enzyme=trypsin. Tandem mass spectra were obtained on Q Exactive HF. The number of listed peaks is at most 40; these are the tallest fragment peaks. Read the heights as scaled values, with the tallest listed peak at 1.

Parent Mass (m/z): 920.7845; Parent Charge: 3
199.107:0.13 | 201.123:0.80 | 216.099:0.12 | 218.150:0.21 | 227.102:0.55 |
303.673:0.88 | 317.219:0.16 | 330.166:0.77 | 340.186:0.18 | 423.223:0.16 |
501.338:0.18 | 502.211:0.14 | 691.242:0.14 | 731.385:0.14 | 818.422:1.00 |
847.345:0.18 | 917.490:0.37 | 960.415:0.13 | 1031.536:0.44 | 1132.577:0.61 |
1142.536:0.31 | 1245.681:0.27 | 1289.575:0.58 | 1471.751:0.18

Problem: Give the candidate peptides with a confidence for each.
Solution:
#1 SLEIGVYHNEM(ox)PELTNVSDDALVAK	high, 99%

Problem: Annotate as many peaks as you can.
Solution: 218.15 -> y(2) +AK, 317.22 -> y(3) +V, 501.34 -> y(5) +AL, 731.39 -> y(7) +DD, 818.42 -> y(8) +S, 917.49 -> y(9) +V, 1031.54 -> y(10) +N, 1132.58 -> y(11) +T, 1245.68 -> y(12) +L, 1471.75 -> y(14) +PE, 201.12 -> b(2) +SL, 330.17 -> b(3) +E, 1142.54 -> b(10), 1289.58 -> b(11) +M(ox), 199.11 -> internal PE-CO, 216.10 -> internal TN, 227.10 -> internal PE, 340.19 -> internal PEL

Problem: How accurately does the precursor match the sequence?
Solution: The computed m/z is 920.7847; the error is therefore -0.3 ppm.

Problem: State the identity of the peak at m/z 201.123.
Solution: It is b(2) at m/z 201.123: the first 2 residues (SL), charge 1+.

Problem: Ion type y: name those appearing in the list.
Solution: y2, y3, y5, y7, y8, y9, y10, y11, y12 and y14.